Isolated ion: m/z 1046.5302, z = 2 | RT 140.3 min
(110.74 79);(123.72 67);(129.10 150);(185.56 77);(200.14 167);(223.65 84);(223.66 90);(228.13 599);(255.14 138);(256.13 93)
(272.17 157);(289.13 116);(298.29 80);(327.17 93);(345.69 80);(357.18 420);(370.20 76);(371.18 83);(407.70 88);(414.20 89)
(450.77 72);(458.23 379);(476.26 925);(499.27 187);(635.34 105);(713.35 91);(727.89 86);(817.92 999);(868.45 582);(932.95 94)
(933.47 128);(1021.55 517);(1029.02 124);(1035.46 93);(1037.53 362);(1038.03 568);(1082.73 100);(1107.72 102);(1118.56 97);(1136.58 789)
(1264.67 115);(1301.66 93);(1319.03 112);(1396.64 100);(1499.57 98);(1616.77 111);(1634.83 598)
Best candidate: NLETPLC[Carbamidomethyl]KN[Deamidated]GFLLDGFPR (confidence 90%)
Modified residues: carbamidomethylation on C7 and deamidation on N9
Formula: C94H146N24O28S
Cleavages seen: 8 of 17
Protein match: Adenylate kinase 2, mitochondrial (AK2, P54819)
Observed mass: 2091.046 Da
Peak assignments:
(110.74 79) n/a;(123.72 67) n/a;(129.10 150) n/a;(185.56 77) n/a;(200.14 167) a2;(223.65 84) n/a;(223.66 90) n/a;(228.13 599) b2;(255.14 138) y2-NH3;(256.13 93) n/a
(272.17 157) y2;(289.13 116) internal C[Carbamidomethyl]K;(298.29 80) n/a;(327.17 93) n/a;(345.69 80) n/a;(357.18 420) b3;(370.20 76) n/a;(371.18 83) internal PLC[Carbamidomethyl];(407.70 88) n/a;(414.20 89) n/a
(450.77 72) n/a;(458.23 379) b4;(476.26 925) y4;(499.27 187) internal PLC[Carbamidomethyl]K;(635.34 105) n/a;(713.35 91) n/a;(727.89 86) n/a;(817.92 999) y14++;(868.45 582) y15++;(932.95 94) n/a
(933.47 128) n/a;(1021.55 517) y9;(1029.02 124) n/a;(1035.46 93) n/a;(1037.53 362) precursor-H2O++;(1038.03 568) precursor-NH3++;(1082.73 100) n/a;(1107.72 102) n/a;(1118.56 97) y10-H2O;(1136.58 789) y10
(1264.67 115) y11;(1301.66 93) n/a;(1319.03 112) n/a;(1396.64 100) n/a;(1499.57 98) n/a;(1616.77 111) n/a;(1634.83 598) y14

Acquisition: Sample source (organism): Homo sapiens. Proteins were proteolysed with trypsin. Ions fragmented via HCD.